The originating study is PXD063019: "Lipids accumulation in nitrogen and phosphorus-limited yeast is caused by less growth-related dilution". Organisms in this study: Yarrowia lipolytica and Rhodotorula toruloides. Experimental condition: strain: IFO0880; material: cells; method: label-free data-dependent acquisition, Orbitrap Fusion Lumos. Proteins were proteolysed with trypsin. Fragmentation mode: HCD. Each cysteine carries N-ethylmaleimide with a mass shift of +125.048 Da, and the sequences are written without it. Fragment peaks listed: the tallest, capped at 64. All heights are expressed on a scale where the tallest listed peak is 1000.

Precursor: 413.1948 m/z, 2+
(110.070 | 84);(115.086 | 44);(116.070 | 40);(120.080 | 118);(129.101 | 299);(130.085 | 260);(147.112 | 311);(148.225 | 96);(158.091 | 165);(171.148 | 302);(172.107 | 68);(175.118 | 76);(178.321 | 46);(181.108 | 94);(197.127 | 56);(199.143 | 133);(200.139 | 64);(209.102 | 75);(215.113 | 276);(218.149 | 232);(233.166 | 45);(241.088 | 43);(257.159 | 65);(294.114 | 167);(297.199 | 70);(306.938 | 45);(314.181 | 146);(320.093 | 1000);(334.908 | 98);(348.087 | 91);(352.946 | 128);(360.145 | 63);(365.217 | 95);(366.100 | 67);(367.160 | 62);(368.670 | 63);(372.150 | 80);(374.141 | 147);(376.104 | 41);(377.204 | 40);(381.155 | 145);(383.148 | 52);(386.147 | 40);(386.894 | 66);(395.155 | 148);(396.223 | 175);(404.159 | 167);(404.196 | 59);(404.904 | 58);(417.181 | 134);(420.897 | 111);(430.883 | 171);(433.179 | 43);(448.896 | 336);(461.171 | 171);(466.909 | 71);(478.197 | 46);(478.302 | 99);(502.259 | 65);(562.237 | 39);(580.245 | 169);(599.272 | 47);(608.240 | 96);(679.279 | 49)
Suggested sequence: AHDLFAK and an aluminium ion in place of three protons (+23.958 Da), position not fixed by the fragments, probability 90%
Measured neutral mass: 824.375 Da
Peak labels: [(147.112, "y1"), (218.149, "y2"), (365.217, "y3"), (478.302, "y4"), (209.102, "b2"), (348.087, "b3"), (461.171, "b4"), (608.240, "b5"), (679.279, "b6"), (129.101, "y1-H2O"), (130.085, "y1-NH3"), (200.139, "y2-H2O"), (599.272, "y5-H2O"), (368.670, "y6-H2O^2"), (181.108, "a2"), (320.093, "a3"), (433.179, "a4"), (580.245, "a5"), (110.070, "immonium H"), (120.080, "immonium F")]